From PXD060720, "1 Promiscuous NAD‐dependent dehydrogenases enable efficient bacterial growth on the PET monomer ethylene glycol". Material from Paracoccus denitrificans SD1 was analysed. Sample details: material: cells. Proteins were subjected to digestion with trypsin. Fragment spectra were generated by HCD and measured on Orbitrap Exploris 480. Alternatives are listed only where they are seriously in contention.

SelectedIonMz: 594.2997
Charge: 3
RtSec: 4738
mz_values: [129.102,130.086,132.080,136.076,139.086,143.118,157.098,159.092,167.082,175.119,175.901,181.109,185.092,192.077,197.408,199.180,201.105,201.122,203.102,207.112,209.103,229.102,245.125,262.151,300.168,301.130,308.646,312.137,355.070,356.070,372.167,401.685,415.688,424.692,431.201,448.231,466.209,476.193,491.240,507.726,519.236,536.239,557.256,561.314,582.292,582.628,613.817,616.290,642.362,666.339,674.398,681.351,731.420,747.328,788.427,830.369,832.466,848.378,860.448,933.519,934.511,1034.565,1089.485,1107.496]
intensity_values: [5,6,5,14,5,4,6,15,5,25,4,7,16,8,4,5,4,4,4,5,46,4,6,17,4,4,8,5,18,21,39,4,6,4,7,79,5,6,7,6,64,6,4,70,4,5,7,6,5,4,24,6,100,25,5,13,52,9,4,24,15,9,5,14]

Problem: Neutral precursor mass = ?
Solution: Taking the proton mass 1.00728 off the m/z and then multiplying by 3 gives 1779.877 Da.

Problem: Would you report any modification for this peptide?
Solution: No, none to report.

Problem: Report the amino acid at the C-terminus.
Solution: That is arginine (R).

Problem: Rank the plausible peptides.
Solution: AHYFPMTTTGLIWSR, 0.99

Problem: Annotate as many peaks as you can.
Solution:
ion	m/z
immonium Y	136.08
immonium W	159.09
y1	175.12
a2	181.11
int TT-H2O	185.09
int PM-CO	201.11
int TT	203.10
b2	209.10
int PM	229.10
y2-NH3	245.13
y2	262.15
int HY	301.13
b5(2+)	308.65
b3	372.17
b7-H2O(2+)	415.69
b7(2+)	424.69
y3-NH3	431.20
y3	448.23
b8-H2O(2+)	466.21
a4	491.24
b4	519.24
y4	561.31
b5	616.29
y5	674.40
y6	731.42
b6	747.33
b7-H2O	830.37
y7	832.47
b7	848.38
y8	933.52
y9	1034.57
b10-H2O	1089.49
b10	1107.50

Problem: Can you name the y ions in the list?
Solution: y1, y2, y3, y4, y5, y6, y7, y8 and y9.